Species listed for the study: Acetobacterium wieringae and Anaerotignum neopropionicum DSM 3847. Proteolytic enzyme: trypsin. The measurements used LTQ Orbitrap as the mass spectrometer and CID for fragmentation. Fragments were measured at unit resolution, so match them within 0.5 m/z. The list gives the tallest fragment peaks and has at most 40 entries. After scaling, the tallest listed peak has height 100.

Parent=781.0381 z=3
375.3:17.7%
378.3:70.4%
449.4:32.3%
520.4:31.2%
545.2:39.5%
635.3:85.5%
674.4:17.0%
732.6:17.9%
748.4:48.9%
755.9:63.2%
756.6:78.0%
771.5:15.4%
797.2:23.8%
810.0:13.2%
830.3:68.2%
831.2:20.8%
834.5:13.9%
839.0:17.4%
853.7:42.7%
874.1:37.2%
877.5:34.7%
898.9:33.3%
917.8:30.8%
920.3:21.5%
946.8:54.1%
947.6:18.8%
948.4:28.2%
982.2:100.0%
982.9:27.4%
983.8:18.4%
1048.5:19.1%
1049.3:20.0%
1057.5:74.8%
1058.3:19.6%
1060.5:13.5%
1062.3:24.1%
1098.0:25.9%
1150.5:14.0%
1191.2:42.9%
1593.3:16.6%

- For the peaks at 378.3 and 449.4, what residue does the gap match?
  That is a gap of 71.1, so it matches alanine (A) (residue mass 71.0).

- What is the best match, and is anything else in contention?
  NLFAVELSDAMSDAEIDAAC[+57.0215]AK
Assignment confidence: probable

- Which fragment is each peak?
  375.3 (b3) | 378.3 (y3) | 449.4 (y4) | 520.4 (y5) | 545.2 (b5) | 635.3 (y6) | 674.4 (b6) | 748.4 (y7) | 797.2 (b15²⁺) | 834.5 (y16²⁺) | 853.7 (b16²⁺) | 877.5 (y8) | 898.9 (y17²⁺) | 946.8 (b18²⁺) | 948.4 (y9 or y18²⁺) | 982.2 (b19²⁺) | 1048.5 (y20-H2O²⁺) | 1057.5 (y20²⁺) | 1060.5 (b10) | 1062.3 (b20²⁺) | 1098.0 (b21²⁺) | 1150.5 (y11)

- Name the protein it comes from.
  Acetyl-CoA decarbonylase/synthase complex subunit gamma (LNN31_14570, A0ABY6HCC1, Acetobacterium wieringae), residues 92 to 113 (shared; other genes: 1).